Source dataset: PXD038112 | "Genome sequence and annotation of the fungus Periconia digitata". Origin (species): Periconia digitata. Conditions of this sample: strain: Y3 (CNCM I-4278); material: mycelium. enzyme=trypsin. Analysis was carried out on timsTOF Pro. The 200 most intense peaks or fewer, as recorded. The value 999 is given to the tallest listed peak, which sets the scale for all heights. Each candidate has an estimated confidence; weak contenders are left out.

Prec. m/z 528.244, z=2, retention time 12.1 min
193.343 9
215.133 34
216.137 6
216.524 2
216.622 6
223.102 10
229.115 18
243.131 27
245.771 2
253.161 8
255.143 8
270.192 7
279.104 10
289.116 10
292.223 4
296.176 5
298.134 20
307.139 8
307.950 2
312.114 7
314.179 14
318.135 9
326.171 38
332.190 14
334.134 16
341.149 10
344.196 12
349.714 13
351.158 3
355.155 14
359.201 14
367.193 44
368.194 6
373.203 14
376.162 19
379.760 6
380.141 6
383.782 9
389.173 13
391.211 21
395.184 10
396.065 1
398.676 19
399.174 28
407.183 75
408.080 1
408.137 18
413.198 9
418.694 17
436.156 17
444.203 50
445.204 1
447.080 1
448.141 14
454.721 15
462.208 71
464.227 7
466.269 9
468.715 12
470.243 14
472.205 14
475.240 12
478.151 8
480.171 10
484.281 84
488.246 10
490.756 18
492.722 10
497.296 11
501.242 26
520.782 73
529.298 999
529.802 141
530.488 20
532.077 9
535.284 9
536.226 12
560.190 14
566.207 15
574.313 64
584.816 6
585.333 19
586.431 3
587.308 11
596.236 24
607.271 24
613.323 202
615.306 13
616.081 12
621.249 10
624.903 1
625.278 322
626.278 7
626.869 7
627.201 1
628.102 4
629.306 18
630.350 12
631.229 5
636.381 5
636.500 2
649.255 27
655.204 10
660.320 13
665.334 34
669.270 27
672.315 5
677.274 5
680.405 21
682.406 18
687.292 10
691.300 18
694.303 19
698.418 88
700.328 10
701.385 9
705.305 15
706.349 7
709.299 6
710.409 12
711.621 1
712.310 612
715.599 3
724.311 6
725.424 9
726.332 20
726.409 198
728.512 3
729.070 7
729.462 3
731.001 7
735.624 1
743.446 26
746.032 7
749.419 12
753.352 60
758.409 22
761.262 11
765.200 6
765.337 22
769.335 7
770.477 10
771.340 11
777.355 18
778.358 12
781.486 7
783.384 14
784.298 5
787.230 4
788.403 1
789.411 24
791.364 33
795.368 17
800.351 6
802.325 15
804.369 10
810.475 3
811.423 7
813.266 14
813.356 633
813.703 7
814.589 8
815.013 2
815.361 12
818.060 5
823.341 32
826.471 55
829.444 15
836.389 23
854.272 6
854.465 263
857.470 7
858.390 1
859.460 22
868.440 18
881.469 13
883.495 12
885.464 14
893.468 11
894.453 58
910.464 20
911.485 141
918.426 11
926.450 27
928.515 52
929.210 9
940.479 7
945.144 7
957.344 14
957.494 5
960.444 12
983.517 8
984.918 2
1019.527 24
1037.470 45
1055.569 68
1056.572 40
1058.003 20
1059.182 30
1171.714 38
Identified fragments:
625.28: y5
712.31: y6
813.36: y7
407.18: y7++
926.45: y8
243.13: b2
444.20: y4-H2O
223.10: y4-NH3++
607.27: y5-H2O
694.30: y6-H2O
454.72: y8-H2O++
326.17: b3-H2O
413.20: b4-H2O
705.31: b6-H2O
380.14: internal SYE
408.14: internal YED
445.20: y4-H2O M+1
626.28: y5 M+1
Putative peptide: ELTSYEDAK
ID confidence: almost certain
Other candidates: none in contention
Modifications: none; Molecular formula: C45H70N10O19; Explained intensity: 29%; Cleavages seen: 4 of 8; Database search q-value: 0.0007; Taxon: Periconia digitata; Measured neutral mass: 1054.473 Da; Residues whose order the peaks leave open: Y5-K9